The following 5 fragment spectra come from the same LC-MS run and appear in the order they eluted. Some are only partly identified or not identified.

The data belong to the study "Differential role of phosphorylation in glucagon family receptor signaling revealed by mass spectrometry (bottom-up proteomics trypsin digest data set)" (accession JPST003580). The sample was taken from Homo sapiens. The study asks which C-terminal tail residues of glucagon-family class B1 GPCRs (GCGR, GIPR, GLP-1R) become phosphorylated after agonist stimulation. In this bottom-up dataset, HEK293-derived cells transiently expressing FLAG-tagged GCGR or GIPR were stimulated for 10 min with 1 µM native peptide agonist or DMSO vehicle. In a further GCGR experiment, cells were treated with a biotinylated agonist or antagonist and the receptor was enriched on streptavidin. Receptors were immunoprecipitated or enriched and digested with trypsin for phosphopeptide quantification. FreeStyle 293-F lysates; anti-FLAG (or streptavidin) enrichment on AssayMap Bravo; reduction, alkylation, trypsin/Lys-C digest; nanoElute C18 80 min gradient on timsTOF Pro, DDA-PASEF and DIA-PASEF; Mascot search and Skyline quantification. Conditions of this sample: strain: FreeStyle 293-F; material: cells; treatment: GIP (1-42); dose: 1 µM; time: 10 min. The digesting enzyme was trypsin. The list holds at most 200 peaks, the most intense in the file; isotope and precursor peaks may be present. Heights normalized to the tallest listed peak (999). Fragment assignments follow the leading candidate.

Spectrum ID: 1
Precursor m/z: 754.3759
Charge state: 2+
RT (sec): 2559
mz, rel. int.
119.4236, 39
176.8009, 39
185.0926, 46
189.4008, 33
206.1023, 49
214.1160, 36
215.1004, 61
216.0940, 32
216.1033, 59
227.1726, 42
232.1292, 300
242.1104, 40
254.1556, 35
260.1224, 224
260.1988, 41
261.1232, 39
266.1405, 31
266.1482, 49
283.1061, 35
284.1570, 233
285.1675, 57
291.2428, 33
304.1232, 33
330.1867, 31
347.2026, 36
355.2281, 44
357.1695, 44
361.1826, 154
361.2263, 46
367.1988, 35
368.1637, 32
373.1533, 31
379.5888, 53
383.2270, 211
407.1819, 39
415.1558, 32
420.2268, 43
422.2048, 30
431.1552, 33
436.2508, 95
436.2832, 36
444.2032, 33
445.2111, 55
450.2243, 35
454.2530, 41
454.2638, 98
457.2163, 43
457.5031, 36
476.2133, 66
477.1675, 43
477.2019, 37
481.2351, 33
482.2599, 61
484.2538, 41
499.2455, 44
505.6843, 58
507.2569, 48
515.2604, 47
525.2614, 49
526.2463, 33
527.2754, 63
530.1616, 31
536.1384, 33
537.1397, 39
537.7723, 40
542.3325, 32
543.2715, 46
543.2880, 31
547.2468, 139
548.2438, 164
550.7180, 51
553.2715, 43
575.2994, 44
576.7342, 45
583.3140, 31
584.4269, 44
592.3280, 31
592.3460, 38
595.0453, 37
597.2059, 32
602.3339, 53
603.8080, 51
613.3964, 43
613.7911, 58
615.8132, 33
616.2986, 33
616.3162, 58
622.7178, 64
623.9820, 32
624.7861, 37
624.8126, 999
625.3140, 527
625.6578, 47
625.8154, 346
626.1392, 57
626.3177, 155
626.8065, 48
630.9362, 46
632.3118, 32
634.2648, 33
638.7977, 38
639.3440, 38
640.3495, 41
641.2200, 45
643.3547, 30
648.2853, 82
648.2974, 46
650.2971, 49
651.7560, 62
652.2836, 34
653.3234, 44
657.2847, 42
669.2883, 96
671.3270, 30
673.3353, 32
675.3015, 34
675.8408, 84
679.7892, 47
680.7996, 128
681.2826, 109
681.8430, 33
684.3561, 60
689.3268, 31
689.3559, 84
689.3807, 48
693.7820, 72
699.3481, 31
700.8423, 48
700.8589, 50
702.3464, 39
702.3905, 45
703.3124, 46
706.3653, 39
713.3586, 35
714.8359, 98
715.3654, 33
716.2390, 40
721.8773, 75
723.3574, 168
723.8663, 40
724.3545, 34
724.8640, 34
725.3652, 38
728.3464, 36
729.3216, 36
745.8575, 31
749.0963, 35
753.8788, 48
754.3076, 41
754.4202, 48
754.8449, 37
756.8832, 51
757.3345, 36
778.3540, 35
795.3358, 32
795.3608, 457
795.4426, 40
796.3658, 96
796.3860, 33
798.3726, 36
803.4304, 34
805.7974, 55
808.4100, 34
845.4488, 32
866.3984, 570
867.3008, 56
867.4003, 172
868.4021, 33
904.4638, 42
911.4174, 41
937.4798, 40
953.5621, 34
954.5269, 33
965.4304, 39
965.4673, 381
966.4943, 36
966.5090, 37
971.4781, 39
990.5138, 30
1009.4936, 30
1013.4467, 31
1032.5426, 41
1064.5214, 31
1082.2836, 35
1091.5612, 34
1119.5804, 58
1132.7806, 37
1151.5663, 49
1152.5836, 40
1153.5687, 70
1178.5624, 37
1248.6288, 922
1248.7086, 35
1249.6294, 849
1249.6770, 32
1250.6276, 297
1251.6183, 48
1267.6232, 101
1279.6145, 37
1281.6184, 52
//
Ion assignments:
361.1826 y3
476.2133 y4
547.2468 y5
648.2974 y6
795.3608 y7
866.3984 y8
965.4673 y9
1151.5663 y11
1248.6288 y12
624.8126 y12^2
260.1224 b2
444.2032 b4
543.2715 b5
1032.5426 b10
615.8132 y12-18^2
616.2986 y12-17^2
242.1104 b2-18
525.2614 b5-18
232.1292 a2
745.8575 prec-17^2
185.0926 internal PS
383.2270 internal PSVV
454.2638 internal PSVVA
261.1232 b2 13C
625.3140 y12^2 13C
625.8154 y12^2 13C2
626.3177 y12^2 13C3
796.3658 y7 13C
867.4003 y8 13C
868.4021 y8 13C2
1249.6294 y12 13C
1250.6276 y12 13C2
Peptide: (cam)-TTPSVVAFTADGER (leaning, 65%); alternatively something else (doubtful, 35%)

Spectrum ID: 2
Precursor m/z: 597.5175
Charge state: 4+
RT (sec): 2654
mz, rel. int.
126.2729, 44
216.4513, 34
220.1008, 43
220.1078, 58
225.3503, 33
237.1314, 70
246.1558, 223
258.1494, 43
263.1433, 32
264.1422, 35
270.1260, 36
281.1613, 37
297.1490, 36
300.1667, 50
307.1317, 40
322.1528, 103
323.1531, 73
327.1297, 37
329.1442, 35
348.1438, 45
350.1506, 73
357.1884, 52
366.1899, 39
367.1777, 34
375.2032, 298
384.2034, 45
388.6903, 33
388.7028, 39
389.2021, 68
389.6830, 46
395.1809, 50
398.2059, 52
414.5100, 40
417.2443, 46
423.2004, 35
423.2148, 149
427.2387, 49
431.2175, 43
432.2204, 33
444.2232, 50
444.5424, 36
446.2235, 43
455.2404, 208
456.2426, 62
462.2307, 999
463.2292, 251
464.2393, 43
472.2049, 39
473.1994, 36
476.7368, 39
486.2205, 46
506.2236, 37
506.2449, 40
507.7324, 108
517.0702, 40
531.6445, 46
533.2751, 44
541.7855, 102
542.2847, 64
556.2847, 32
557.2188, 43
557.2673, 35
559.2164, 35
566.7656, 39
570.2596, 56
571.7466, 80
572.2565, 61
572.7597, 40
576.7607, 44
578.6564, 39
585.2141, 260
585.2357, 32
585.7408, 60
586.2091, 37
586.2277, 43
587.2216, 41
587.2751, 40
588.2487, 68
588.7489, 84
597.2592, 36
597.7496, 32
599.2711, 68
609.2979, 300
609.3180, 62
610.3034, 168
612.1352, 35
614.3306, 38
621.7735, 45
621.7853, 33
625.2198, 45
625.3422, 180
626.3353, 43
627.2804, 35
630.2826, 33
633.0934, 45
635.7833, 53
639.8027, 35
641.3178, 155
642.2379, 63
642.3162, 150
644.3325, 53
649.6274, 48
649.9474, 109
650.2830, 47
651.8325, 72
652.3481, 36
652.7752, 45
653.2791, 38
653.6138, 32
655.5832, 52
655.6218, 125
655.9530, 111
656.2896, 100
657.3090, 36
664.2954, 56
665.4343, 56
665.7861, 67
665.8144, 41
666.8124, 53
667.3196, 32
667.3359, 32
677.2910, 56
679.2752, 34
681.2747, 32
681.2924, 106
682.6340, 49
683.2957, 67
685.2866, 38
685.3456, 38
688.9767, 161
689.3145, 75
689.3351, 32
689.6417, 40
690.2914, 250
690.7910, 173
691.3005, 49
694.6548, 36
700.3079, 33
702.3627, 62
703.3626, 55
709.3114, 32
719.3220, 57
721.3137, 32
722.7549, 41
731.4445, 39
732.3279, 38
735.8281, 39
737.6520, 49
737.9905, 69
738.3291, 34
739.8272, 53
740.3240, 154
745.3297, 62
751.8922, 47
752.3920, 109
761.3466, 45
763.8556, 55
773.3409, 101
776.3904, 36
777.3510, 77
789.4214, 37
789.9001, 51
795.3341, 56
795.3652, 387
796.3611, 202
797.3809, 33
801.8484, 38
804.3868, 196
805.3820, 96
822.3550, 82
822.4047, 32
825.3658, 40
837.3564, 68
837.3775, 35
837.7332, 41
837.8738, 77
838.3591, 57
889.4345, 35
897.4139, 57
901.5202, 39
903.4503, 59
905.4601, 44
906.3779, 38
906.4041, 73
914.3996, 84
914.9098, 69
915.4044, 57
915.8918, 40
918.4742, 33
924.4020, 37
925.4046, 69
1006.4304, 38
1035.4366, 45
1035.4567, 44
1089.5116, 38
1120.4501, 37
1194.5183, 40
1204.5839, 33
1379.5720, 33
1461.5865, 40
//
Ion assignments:
246.1558 y2
375.2032 y3
462.2307 y4
609.2979 y5
795.3652 y7
924.4020 y8
1035.4366 y17^2
455.2404 b4
641.3178 b5
804.3868 b6
903.4503 b7
1089.5116 b9
732.3279 b12^2
357.1884 y3-18
444.2232 y4-18
721.3137 y6-17
777.3510 y7-18
906.4041 y8-18
300.1667 b3-18
776.3904 a6
384.2034 internal FVH
423.2148 internal VHW
456.2426 b4 13C
610.3034 y5 13C
Peptide: AFVHWYVGEGM(cam)EEGEFSEAR (doubtful, 35%); alternatively AFVHWYVGE(cam)GMEEGEFSEAR (doubtful, 15%); alternatively AFVHWYVGEGME(cam)EGEFSEAR (doubtful, 15%); alternatively AFVHWYVGEGMEE(cam)GEFSEAR (doubtful, 10%); alternatively something else (doubtful, 25%)

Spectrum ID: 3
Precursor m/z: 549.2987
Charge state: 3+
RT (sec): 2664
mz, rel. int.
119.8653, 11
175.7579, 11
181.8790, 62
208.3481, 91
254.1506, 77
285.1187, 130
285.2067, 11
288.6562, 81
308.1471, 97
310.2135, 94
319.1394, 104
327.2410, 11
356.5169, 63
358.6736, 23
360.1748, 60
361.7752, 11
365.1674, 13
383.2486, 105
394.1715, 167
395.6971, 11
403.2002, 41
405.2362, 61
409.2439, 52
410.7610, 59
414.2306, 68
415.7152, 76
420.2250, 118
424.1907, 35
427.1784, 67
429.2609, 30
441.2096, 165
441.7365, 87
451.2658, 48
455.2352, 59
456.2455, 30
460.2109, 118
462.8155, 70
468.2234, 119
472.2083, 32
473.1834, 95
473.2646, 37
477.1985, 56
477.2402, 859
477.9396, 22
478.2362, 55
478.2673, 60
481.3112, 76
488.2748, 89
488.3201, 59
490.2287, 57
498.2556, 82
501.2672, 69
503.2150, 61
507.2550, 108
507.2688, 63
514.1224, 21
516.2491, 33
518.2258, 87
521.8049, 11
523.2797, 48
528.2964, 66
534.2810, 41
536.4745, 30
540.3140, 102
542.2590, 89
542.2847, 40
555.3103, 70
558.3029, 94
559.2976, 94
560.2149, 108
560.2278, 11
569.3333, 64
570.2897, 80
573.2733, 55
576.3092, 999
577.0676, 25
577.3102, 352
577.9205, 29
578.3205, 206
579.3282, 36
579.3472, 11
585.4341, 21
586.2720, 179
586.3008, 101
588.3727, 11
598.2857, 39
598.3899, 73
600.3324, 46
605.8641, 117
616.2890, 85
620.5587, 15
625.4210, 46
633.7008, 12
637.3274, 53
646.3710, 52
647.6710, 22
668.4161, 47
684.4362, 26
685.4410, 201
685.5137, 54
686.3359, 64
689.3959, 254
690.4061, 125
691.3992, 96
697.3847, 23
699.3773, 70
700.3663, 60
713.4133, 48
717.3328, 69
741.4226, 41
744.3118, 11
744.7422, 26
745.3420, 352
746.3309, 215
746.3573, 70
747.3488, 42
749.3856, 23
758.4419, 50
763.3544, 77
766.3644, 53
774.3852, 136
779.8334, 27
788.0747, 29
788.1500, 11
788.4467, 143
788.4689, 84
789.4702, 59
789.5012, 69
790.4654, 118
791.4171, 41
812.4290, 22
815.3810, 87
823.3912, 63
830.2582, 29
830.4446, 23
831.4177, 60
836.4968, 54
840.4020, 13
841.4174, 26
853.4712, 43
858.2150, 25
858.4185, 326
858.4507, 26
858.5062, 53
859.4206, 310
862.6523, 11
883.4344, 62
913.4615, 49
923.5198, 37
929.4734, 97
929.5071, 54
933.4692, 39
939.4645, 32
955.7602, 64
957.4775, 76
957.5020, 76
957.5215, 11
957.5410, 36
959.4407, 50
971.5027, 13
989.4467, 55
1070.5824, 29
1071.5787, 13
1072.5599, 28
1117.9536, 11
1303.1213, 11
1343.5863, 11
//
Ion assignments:
420.2250 y4
477.2402 y5
576.3092 y6
288.6562 y6^2
689.3959 y7
788.4689 y8
501.2672 b4
616.2890 b5
745.3420 b6
858.4185 b7
957.4775 b8
1070.5824 b9
403.2002 y4-17
460.2109 y5-17
558.3029 y6-18
598.2857 b5-18
840.4020 b7-18
939.4645 b8-18
577.3102 y6 13C
789.4702 y8 13C
859.4206 b7 13C
1071.5787 b9 13C
Peptide: KSD(cam)IDEIVLVGGSTR (doubtful, 30%); alternatively K(cam)SDIDEIVLVGGSTR (doubtful, 15%); alternatively (cam)-KSDIDEIVLVGGSTR (doubtful, 15%); alternatively KSDID(cam)EIVLVGGSTR (doubtful, 5%); alternatively something else (doubtful, 35%)

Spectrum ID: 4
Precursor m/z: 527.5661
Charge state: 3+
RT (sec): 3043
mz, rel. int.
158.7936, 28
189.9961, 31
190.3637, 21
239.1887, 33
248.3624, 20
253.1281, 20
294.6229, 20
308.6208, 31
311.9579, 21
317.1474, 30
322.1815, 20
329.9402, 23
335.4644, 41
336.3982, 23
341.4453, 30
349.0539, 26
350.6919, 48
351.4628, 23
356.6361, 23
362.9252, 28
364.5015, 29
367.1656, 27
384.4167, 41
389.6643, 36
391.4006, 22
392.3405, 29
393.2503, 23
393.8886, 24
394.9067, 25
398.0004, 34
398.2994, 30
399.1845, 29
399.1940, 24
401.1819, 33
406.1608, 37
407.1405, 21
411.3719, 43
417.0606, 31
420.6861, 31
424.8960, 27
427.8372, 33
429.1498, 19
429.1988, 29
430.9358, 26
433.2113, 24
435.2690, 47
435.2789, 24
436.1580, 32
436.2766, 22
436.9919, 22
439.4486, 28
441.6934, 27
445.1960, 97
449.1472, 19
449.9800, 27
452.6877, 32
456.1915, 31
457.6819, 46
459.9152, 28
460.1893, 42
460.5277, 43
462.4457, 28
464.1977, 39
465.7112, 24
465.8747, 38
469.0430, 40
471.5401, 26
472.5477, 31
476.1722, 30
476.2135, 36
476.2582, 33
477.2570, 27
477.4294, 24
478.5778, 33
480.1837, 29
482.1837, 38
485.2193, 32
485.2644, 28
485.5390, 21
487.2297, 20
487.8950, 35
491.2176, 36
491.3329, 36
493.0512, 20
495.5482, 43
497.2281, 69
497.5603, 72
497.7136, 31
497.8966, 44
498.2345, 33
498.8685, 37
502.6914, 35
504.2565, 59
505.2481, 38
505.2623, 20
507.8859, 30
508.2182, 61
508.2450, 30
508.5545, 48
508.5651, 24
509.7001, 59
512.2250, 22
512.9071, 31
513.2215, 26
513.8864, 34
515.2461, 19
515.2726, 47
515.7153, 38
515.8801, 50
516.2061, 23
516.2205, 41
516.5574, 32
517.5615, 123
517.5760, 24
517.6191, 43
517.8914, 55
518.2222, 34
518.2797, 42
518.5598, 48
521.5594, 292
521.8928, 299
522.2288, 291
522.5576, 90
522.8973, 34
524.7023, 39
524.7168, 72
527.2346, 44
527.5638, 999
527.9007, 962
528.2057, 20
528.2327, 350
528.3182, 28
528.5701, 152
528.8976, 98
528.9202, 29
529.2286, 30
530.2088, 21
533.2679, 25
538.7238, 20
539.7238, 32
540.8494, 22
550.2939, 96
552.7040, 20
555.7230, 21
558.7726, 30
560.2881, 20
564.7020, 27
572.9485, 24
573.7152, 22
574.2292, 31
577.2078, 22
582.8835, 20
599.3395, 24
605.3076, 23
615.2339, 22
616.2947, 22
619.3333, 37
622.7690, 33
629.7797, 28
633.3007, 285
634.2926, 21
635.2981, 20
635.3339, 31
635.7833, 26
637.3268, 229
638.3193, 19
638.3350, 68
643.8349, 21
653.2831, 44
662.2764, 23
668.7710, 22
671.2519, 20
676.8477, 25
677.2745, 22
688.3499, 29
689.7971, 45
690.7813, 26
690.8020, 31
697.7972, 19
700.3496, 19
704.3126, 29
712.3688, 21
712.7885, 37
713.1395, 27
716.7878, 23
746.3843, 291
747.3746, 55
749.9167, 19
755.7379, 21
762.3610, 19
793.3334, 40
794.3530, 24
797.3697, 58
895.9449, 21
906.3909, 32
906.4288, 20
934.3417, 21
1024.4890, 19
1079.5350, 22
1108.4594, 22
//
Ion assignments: none
Peptide: unknown

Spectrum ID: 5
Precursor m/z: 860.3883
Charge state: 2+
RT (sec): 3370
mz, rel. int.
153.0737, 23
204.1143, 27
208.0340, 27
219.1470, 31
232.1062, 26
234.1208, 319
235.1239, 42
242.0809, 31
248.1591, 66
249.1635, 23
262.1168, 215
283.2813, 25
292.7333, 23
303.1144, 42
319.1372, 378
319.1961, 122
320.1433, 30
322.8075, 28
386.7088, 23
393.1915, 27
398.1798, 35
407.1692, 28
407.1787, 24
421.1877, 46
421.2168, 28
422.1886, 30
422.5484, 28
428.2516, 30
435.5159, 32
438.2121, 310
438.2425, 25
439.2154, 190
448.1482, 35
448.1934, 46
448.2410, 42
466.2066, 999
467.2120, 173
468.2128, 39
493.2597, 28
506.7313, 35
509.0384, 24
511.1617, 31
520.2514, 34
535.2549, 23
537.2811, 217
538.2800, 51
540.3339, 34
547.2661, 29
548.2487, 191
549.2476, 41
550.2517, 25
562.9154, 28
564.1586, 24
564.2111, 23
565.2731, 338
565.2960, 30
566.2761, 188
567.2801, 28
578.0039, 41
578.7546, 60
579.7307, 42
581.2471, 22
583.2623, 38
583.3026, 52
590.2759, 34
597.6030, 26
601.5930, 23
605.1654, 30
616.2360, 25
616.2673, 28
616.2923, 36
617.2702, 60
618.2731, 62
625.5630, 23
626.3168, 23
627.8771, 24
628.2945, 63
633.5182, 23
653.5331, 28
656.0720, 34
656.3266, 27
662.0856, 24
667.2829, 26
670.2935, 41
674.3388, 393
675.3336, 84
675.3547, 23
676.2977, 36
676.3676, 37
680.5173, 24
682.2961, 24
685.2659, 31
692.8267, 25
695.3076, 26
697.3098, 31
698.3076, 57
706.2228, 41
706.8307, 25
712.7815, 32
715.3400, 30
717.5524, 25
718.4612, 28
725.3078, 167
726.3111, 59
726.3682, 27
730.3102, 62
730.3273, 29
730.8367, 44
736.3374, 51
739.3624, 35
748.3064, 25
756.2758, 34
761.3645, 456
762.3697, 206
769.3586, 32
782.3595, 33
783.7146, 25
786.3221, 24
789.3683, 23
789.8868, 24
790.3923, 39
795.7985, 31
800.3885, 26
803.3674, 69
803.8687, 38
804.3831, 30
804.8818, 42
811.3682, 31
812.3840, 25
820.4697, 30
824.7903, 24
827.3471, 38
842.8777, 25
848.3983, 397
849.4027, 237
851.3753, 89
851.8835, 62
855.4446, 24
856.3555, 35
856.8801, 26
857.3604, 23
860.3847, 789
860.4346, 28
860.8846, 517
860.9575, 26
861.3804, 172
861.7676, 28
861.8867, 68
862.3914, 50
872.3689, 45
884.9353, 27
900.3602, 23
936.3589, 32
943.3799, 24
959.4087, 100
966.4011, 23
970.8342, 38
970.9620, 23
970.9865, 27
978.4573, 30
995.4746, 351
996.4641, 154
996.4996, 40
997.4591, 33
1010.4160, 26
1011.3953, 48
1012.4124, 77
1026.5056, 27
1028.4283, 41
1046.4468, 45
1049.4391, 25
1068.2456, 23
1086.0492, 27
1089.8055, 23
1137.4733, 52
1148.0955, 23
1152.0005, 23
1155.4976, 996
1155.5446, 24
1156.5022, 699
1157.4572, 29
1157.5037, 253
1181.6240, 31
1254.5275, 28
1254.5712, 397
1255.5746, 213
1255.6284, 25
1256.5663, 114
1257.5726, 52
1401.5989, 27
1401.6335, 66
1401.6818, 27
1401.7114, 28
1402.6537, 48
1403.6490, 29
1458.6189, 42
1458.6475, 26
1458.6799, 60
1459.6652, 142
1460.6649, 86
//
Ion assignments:
248.1591 y2
319.1961 y3
448.2410 y4
674.3388 y6
761.3645 y7
848.3983 y8
995.4746 y9
1155.4976 y10
1254.5712 y11
1401.6335 y12
1458.6799 y13
803.3674 y14^2
262.1168 b2
319.1372 b3
466.2066 b4
565.2731 b5
725.3078 b6
872.3689 b7
959.4087 b8
1046.4468 b9
1401.5989 b12
656.3266 y6-18
978.4573 y9-17
1137.4733 y10-18
448.1934 b4-18
547.2661 b5-18
1028.4283 b9-18
1254.5275 b11-18
234.1208 a2
438.2121 a4
537.2811 a5
697.3098 a6
851.3753 prec-18^2
860.3847 prec^2
235.1239 a2 13C
249.1635 y2 13C
320.1433 b3 13C
439.2154 a4 13C
467.2120 b4 13C
468.2128 b4 13C2
538.2800 a5 13C
566.2761 b5 13C
567.2801 b5 13C2
726.3111 b6 13C
762.3697 y7 13C
803.8687 y14^2 13C
849.4027 y8 13C
851.8835 prec-18^2 13C
860.8846 prec^2 13C
861.3804 prec^2 13C2
861.8867 prec^2 13C3
1156.5022 y10 13C
1157.5037 y10 13C2
1255.5746 y11 13C
Peptide: (cam)-GFGFVC(cam)FSSPEEATK (fairly confident, 85%); alternatively something else (doubtful, 15%)